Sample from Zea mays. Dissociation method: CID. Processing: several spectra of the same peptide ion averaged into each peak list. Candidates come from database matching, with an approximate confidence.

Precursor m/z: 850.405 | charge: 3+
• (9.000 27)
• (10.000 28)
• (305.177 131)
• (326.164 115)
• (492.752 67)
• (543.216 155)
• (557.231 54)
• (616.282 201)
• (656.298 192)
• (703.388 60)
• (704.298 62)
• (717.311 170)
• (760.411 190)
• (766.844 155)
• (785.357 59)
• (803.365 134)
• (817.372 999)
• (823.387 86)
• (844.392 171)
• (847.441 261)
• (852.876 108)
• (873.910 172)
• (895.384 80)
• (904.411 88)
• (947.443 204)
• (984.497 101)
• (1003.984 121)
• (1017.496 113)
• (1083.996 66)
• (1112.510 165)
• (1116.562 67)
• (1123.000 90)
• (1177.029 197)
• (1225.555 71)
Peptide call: VPEGC[+57.0215]LFTIVSDSC[+57.0215]HSGGLLDSAK
Match probability: 0.99
Alternative assignments: none found
Molecular formula: C108H173N29O38S2
Calculated monoisotopic mass: 2548.1938 Da
Bond coverage: 16 of 23
What each peak is: y3 = 305.177; y7 = 703.388; y8 = 760.411; y9 = 847.441; y10 = 984.497; y10++ = 492.752; y12++ = 616.282; y14++ = 717.311; y15++ = 766.844; y16++ = 823.387; y17++ = 873.910; y18++ = 947.443; y19++ = 1003.984; y20++ = 1083.996; y21++ = 1112.510; y22++ = 1177.029; y23++ = 1225.555; y23+++ = 817.372; b3 = 326.164; b5 = 543.216; b6 = 656.298; b7 = 803.365; b8 = 904.411; b9 = 1017.496; b10 = 1116.562; b16++ = 895.384; b21++ = 1123.000; b7-H2O = 785.357; prec-H2O+++ = 844.392; internal-PEGC[+57.0215]L = 557.231; internal-PEGC[+57.0215]LF = 704.298